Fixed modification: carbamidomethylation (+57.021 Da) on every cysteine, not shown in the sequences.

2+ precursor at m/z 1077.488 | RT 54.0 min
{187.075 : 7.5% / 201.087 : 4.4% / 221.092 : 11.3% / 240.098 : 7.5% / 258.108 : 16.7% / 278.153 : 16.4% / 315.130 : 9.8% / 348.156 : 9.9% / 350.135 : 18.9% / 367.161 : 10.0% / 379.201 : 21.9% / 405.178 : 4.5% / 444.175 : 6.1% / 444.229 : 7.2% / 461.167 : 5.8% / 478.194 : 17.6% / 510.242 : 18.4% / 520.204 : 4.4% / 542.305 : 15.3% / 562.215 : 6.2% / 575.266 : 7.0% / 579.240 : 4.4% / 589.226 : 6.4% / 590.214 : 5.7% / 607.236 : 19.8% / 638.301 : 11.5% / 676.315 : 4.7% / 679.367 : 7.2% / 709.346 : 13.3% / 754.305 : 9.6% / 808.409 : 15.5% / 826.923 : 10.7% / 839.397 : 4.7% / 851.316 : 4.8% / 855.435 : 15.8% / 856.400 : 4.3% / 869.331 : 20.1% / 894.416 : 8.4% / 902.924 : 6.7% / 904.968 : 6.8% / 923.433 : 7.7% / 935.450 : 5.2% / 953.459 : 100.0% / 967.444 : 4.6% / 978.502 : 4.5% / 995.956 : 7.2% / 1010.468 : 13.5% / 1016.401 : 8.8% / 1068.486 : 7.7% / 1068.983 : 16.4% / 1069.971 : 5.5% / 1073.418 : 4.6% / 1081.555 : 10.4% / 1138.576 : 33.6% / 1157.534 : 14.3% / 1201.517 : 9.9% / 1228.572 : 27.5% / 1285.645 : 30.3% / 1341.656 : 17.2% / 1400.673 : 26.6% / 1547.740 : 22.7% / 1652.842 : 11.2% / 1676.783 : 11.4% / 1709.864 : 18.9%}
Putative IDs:
* YGEQEFDFGKPFAQMTMK (99%)
Monoisotopic mass: 2152.9598 Da
Share of listed intensity explained: 71%
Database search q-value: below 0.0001
From protein: Lysine--tRNA ligase (lysS, Q7N1C8)
Stretches of unproven order: F12-A13, M17-K18
Marked peaks: 278.153 is y2+, 379.201 is y3+, 510.242 is y4+, 638.301 is y5+, 856.400 is y7+, 953.459 is y8+, 1081.555 is y9+, 1138.576 is y10+, 1285.645 is y11+, 1400.673 is y12+, 1547.740 is y13+, 1676.783 is y14+, 902.924 is y15++, 967.444 is y16++, 995.956 is y17++, 221.092 is b2+, 350.135 is b3+, 478.194 is b4+, 607.236 is b5+, 754.305 is b6+, 869.331 is b7+, 1016.401 is b8+, 1073.418 is b9+, 1201.517 is b10+, 935.450 is y8-H2O+, 894.416 is y15-NH3++, 461.167 is b4-NH3+, 589.226 is b5-H2O+, 590.214 is b5-NH3+, 851.316 is b7-H2O+, 579.240 is a5+, 1068.486 is p-H2O++, 1068.983 is p-NH3++, 187.075 is int GE, 240.098 is int EQ-H2O, 258.108 is int EQ, 315.130 is int GEQ, 405.178 is int QEF, 444.175 is int GEQE, 444.229 is int PFAQ, 520.204 is int QEFD, 575.266 is int PFAQM, 676.315 is int PFAQMT

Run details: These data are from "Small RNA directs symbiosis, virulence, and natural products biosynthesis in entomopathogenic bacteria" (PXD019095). Source organism: Photorhabdus laumondii. Digest: trypsin. The measurements were made on Q Exactive.